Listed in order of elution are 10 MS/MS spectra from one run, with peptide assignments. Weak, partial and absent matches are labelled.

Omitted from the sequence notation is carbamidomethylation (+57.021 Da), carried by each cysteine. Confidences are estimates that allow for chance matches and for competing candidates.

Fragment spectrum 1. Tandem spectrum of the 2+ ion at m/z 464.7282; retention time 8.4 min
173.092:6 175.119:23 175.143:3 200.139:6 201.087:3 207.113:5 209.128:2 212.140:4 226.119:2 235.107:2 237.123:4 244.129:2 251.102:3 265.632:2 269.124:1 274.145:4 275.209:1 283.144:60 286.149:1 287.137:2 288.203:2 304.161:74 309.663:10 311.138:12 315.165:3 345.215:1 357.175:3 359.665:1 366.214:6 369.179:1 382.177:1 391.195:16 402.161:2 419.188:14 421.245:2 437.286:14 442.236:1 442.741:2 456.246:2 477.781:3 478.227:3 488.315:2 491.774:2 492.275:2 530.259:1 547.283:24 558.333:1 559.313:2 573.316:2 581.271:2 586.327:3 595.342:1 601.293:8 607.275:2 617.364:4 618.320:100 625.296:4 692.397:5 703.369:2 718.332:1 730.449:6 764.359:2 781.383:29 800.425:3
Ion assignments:
- y1 +R, 175.119
- y2 +E, 304.161
- y3 +D, 419.188
- y4 +K, 547.283
- y4^2, 274.145
- y5 +A, 618.320
- y5^2, 309.663
- y6 +Y, 781.383
- y6^2, 391.195
- b2 +FY, 311.138
- b3 +A, 382.177
- b5 +KD, 625.296
- y2-H2O, 286.149
- y2-NH3, 287.137
- y3-NH3, 402.161
- y4-NH3, 530.259
- y4-NH3^2, 265.632
- y5-NH3, 601.293
- y6-NH3, 764.359
- a2, 283.144
- AK internal, 200.139
- YA-CO internal, 207.113
- YA internal, 235.107
- KD internal, 244.129
- AKD internal, 315.165
- YAKD internal, 478.227
Call: FYAKDER, near certain, 99%

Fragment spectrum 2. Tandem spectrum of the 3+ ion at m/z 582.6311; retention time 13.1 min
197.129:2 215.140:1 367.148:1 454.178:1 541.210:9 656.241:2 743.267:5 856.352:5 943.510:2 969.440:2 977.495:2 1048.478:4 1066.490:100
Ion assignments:
- a2, 215.140
Call: ELGLEKEDKDAIEEK, toss-up, 60%

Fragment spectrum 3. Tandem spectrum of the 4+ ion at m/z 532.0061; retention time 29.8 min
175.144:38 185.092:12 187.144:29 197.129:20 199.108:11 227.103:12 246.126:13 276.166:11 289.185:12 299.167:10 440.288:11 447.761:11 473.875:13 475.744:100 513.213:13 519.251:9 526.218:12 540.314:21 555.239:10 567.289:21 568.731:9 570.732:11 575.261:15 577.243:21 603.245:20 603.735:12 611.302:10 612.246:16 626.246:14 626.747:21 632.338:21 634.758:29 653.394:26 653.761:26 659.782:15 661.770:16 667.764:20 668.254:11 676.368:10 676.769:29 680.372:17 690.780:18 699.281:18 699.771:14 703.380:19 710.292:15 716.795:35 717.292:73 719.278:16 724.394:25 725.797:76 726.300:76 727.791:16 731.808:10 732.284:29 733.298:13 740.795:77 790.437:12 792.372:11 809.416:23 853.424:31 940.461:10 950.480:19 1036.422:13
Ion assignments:
- y2 +TR, 276.166
- y6, 792.372
- y8 +ED, 1036.422
- y9^2 +I, 575.261
- b4, 519.251
- b5 +L, 632.338
Call: NKEFLIACIEDHSYETR, very likely, 90%
Probably mixed in: SGKGPILMELQTYR, 3+, precursor 531.62. Ions: b6 540.314, y4 567.289, b7 653.394, y5 680.372, y6 809.416

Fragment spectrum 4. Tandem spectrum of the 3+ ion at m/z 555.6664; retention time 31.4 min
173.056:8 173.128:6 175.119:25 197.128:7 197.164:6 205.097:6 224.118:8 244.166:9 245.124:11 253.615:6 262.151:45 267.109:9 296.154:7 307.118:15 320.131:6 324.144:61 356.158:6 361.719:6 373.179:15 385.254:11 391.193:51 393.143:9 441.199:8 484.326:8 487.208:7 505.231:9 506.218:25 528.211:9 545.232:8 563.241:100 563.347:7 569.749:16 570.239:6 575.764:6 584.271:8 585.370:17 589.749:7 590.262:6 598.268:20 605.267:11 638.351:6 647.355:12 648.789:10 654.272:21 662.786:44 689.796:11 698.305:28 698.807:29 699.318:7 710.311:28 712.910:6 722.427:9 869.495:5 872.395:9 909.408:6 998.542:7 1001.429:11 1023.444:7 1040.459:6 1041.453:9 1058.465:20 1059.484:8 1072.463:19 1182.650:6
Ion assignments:
- y1 +R, 175.119
- y3 +PL, 385.254
- y4 +V, 484.326
- y5 +T, 585.370
- y6 +H, 722.427
- y6^2, 361.719
- y7 +F, 869.495
- y8 +E, 998.542
- y10 +AL, 1182.650
- y11-NH3^2, 647.355
Call: KILQALEFHTVPLR, very likely, 90%
Probably mixed in: WHYNEQSLHEALFGDESR, 4+, precursor 555.25. Ions: y2 262.151, b2 324.144, y3 391.193, b3 487.208, y4 506.218, y5 563.241, y6 710.311, b8 1058.465

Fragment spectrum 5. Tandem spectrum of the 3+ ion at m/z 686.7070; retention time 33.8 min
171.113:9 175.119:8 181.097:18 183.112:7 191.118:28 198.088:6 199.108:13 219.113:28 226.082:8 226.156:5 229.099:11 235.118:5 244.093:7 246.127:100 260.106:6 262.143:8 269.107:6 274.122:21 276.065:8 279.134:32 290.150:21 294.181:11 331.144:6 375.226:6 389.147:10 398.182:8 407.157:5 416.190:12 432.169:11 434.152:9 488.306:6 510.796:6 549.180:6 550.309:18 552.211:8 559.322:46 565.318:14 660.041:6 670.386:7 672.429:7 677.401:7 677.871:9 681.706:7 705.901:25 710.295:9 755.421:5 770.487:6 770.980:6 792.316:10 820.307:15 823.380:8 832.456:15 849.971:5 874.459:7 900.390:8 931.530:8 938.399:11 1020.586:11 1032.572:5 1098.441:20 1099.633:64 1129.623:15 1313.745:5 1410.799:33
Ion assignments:
- y1 +R, 175.119
- y7, 874.459
- y9^2 +PK, 550.309
- y11 +TI, 1313.745
- y12 +P, 1410.799
- y12^2, 705.901
- b2 +FA, 219.113
- b3 +A, 290.150
- a2, 191.118
- AMG internal, 260.106
- AAM internal, 274.122
- AAMG internal, 331.144
Call: FAAAMGVPTIPKEQLVTER, very likely, 90%

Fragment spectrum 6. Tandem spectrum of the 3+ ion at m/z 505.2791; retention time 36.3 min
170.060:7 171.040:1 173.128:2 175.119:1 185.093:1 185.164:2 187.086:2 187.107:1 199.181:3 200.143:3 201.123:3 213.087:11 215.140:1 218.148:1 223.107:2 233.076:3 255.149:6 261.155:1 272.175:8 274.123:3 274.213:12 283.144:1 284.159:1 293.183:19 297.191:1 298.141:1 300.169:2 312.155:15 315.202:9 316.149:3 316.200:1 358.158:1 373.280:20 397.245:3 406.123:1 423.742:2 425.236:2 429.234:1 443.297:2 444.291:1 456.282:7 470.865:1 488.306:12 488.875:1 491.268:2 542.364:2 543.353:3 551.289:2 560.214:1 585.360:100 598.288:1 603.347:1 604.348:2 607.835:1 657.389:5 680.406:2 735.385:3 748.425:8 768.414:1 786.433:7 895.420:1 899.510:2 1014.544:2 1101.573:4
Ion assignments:
- y2 +AK, 218.148
- y3 +P, 315.202
- y4 +K, 443.297
- y5 +V, 542.364
- y6 +D, 657.389
- y7 +E, 786.433
- y8 +I, 899.510
- y9 +D, 1014.544
- y10 +S, 1101.573
- y10^2, 551.289
- y11^2 +L, 607.835
- b2 +WL, 300.169
- y2-NH3, 201.123
- y3-H2O, 297.191
- y7-H2O, 768.414
- a2, 272.175
Call: WLLSDIEDVKPAK, near certain, 99%

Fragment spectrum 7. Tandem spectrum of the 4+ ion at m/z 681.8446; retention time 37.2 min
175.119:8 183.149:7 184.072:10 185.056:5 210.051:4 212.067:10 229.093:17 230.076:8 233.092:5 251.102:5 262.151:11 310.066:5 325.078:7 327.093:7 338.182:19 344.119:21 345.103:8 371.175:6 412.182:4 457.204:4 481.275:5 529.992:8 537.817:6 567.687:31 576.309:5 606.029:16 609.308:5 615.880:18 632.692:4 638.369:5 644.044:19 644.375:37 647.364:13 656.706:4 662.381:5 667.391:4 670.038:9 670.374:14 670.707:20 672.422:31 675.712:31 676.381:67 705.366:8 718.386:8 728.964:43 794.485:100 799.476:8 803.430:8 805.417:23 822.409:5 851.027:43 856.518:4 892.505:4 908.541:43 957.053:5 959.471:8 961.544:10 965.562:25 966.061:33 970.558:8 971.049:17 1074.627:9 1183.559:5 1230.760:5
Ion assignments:
- y1 +R, 175.119
- y2 +Y, 338.182
- y7, 822.409
- y8 +H, 959.471
- y10 +SH, 1183.559
- y12^2 +LL, 705.366
- y14^2 +PV, 803.430
- b2 +YS, 251.102
- b2-H2O, 233.092
Call: YSVPLCIDGNPVLLSHHNVVGDYR, very likely, 90%

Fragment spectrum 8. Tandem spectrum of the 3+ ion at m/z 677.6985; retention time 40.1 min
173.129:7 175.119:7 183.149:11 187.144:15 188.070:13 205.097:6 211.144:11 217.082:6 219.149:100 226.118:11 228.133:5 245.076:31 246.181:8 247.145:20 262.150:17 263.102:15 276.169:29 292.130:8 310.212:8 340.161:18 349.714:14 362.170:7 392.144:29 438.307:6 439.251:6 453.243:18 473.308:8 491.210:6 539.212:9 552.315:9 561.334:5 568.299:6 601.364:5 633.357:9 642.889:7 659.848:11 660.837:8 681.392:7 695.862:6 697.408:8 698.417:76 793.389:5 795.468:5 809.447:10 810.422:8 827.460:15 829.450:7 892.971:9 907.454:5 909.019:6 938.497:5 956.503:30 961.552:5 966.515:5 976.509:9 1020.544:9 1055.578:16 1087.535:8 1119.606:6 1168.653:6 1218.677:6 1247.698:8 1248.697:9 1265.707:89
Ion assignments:
- y2 +VK, 246.181
- y4 +NL, 473.308
- y5 +Q, 601.364
- y6 +P, 698.417
- y6^2, 349.714
- y7 +E, 827.460
- y8 +E, 956.503
- y9 +V, 1055.578
- y10 +L, 1168.653
- y11 +P, 1265.707
- y11^2, 633.357
- y12^2 +K, 697.408
- y15^2 +DEF, 892.971
- y16^2 +F, 966.515
- b2 +VF, 247.145
- b3 +D, 362.170
- b4 +E, 491.210
- b8, 976.509
- y6-NH3, 681.392
- y7-H2O, 809.447
- y8-H2O, 938.497
- y11-H2O, 1247.698
- y11-NH3, 1248.697
- a2, 219.149
- PL-CO internal, 183.149
- PL internal, 211.144
- DE-CO internal, 217.082
- PQ internal, 226.118
- NL internal, 228.133
- DE internal, 245.076
- FD internal, 263.102
- FK internal, 276.169
- PLV internal, 310.212
- PQN internal, 340.161
- FDE internal, 392.144
- KPLV internal, 438.307
- PLVE internal, 439.251
- PQNL internal, 453.243
- FDEF internal, 539.212
- PQNLV internal, 552.315
- PLVEE internal, 568.299
Call: VFDEFKPLVEEPQNLVK, near certain, 99%

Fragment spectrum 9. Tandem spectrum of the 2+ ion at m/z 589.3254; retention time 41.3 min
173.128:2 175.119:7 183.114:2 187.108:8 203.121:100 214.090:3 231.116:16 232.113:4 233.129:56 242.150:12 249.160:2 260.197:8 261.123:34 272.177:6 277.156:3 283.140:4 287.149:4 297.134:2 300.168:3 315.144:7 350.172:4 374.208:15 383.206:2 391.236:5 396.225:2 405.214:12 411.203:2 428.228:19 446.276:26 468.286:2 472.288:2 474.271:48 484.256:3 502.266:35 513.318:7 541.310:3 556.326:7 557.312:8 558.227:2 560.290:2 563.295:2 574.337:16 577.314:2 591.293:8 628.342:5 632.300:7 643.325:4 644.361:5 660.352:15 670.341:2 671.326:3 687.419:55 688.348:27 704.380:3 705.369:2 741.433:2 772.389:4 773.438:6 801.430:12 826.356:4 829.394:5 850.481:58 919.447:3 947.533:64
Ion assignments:
- y2 +IK, 260.197
- y3 +W, 446.276
- y4 +Q, 574.337
- y5 +L, 687.419
- y6 +Y, 850.481
- y7 +P, 947.533
- y7^2, 474.271
- b2 +VM, 231.116
- y4-H2O, 556.326
- y4-NH3, 557.312
- a2, 203.121
- PY-CO internal, 233.129
- LQ internal, 242.150
- YL-CO internal, 249.160
- PY internal, 261.123
- WI-CO internal, 272.177
- YL internal, 277.156
- QW-CO internal, 287.149
- WI internal, 300.168
- QW internal, 315.144
- PYL internal, 374.208
- YLQ internal, 405.214
- LQW internal, 428.228
- PYLQ internal, 502.266
- LQWI internal, 541.310
- YLQW internal, 591.293
- PYLQW internal, 688.348
- PYLQWI internal, 801.430
Call: VMPYLQWIK, near certain, 99%

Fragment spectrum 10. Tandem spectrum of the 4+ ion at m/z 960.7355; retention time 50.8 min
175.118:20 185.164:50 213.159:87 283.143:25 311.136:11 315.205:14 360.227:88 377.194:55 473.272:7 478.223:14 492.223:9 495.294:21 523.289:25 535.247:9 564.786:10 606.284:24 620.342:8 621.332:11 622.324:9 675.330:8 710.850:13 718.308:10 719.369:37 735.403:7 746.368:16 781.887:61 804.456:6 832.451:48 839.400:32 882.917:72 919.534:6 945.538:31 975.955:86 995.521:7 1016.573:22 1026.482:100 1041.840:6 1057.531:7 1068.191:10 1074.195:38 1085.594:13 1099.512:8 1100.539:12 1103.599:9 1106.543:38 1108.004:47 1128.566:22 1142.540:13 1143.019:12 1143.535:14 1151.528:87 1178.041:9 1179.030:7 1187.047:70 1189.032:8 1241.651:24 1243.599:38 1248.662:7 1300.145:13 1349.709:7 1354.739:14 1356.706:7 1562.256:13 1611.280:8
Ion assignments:
- y1 +R, 175.118
- y3 +AM, 377.194
- y4 +D, 492.223
- y5^2 +E, 311.136
- y12^2, 675.330
- y13^2 +A, 710.850
- y14^2 +A, 746.368
- y15^2 +A, 781.887
- y16^2 +D, 839.400
- y17^2 +S, 882.917
- y18^2 +W, 975.955
- y19^2 +T, 1026.482
- y20^2 +Y, 1108.004
- y21^2 +S, 1151.528
- y22^2 +A, 1187.047
- y30^2, 1562.256
- y30^3, 1041.840
- y31^3 +P, 1074.195
- y32^3 +P, 1106.543
- b2 +VI, 213.159
- b3 +F, 360.227
- b4 +Y, 523.289
- b5 +P, 620.342
- b10, 1057.531
- b11 +A, 1128.566
- b12 +L, 1241.651
- b13 +L, 1354.739
- y21-NH3^2, 1143.019
- y22-H2O^2, 1178.041
- a2, 185.164
- a4, 495.294
- PPPGEG internal, 535.247
Call: VIFYPPPGEGALLLASYTWSDAAASFAGLRPEDAMR, near certain, 99%

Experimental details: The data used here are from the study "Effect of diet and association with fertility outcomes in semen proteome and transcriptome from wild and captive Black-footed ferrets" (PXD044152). Organism: Mustela nigripes. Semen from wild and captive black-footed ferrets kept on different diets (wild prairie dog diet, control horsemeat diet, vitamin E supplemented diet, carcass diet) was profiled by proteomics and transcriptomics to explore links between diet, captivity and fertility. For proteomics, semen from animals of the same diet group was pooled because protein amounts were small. Conditions of this sample: material: semen (pooled by diet group); method: C18 nanoLC 60 min, Orbitrap Exploris 480, data-dependent acquisition. Enzyme: trypsin.